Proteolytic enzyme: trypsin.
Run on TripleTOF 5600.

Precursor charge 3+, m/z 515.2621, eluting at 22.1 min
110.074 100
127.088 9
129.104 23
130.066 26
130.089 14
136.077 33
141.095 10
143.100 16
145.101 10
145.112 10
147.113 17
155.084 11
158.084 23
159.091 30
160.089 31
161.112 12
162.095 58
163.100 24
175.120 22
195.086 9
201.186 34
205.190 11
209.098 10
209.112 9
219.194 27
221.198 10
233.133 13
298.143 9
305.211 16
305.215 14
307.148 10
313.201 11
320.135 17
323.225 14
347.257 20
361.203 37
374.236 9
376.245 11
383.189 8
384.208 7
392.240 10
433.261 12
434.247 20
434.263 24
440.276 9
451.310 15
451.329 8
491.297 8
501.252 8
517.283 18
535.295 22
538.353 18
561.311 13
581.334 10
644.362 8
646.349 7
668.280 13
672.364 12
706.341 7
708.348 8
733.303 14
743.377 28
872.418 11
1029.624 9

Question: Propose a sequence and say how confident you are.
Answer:
- [+304.2054]-ETHEPLGDWR - confident

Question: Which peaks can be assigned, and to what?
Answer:
* 110.074 = H immonium
* 361.203 = y2
* 159.091 = W immonium
* 743.377 = y6
* 434.263 = b1
* 535.295 = b2
* 175.120 = y1
* 517.283 = b2-H2O
* 305.215 = cleaved tag
* 672.364 = b3
* 872.418 = y7
* 644.362 = a3

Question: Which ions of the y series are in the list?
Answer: y1, y2, y6 and y7.